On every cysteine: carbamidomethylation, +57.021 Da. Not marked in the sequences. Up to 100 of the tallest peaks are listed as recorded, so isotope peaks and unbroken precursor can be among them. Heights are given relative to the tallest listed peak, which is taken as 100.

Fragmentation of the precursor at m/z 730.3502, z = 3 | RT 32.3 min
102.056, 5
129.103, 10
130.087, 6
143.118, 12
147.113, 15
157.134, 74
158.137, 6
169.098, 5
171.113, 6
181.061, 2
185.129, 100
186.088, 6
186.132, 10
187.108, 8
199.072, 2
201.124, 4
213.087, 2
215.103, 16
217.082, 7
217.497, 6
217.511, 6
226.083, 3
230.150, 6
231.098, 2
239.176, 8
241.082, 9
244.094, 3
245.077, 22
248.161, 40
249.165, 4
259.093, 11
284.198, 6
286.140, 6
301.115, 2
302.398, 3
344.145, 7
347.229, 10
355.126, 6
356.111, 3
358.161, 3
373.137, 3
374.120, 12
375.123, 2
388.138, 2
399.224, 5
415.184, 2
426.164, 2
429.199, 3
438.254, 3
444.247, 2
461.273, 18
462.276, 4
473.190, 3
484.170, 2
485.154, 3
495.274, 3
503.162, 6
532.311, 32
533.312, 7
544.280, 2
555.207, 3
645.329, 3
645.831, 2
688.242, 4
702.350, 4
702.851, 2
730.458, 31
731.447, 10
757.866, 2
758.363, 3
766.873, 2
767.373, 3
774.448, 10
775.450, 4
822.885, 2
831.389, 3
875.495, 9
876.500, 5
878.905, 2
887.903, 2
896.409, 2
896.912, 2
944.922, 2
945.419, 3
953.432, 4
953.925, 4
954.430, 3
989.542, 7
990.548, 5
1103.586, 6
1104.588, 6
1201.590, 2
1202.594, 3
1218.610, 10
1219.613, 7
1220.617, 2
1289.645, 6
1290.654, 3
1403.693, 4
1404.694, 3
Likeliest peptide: LAVDEEENADNNTK[GG]ANVTK
Probability correct: 0.99
Elemental formula: C88H145N27O38; Theoretical neutral mass: 2188.0244 Da; Bonds covered: 17 of 18; Source protein: Transferrin receptor protein 1 (TFRC, P02786); Organism: Homo sapiens; Observed mass: 2188.029 Da; Stretches of unproven order: L1-A2
Fragment assignments: imm. E 102.056; y1-H2O 129.103; y1-NH3 130.087; int(AV-CO) 143.118; y1 147.113; a2 157.134; a2 M+1 158.137; int(AV) 171.113; b2 185.129; int(NA) 186.088; b2 M+1 186.132; int(VD-CO) 187.108; int(VT) 201.124; int(VD) 215.103; int(DE-CO) 217.082; int(EN-H2O) 226.083; y2-H2O 230.150; int(EE-CO) 231.098; int(EE-H2O) 241.082; int(EN) 244.094; int(DE) 245.077; y2 248.161; y2 M+1 249.165; int(EE) 259.093; b3 284.198; int(AVD) 286.140; int(NAD) 301.115; int(VDE) 344.145; y3 347.229; int(EEN-H2O) 355.126; int(DEE-H2O) 356.111; int(EEN) 373.137; int(DEE) 374.120; int(DEE) M+1 375.123; int(EEE) 388.138; b4 399.224; int(AVDE) 415.184; y7²⁺ 438.254; y4-NH3 444.247; y4 461.273; y4 M+1 462.276; int(VDEE) 473.190; y8²⁺ 495.274; int(DEEE) 503.162; y5 532.311; y5 M+1 533.312; y11²⁺ 645.329; y11²⁺ M+1 645.831; y12²⁺ 702.350; y12²⁺ M+1 702.851; y13-H2O²⁺ 757.866; y13-NH3²⁺ 758.363; y13²⁺ 766.873; y13²⁺ M+1 767.373; y6 774.448; y6 M+1 775.450; y14-NH3²⁺ 822.885; y14²⁺ 831.389; y7 875.495; y7 M+1 876.500; y16-NH3²⁺ 944.922; y16-NH3²⁺ M+1 945.419; y16²⁺ 953.432; y16²⁺ M+1 953.925; y16²⁺ M+2 954.430; y8 989.542; y8 M+1 990.548; y9 1103.586; y9 M+1 1104.588; y10-NH3 1201.590; y10-NH3 M+1 1202.594; y10 1218.610; y10 M+1 1219.613; y10 M+2 1220.617; y11 1289.645; y11 M+1 1290.654; y12 1403.693; y12 M+1 1404.694

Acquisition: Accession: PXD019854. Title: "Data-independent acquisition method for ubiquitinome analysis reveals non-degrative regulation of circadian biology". The sample was taken from Homo sapiens. The protease here was trypsin. MS instrument: Q Exactive | fragmentation: HCD.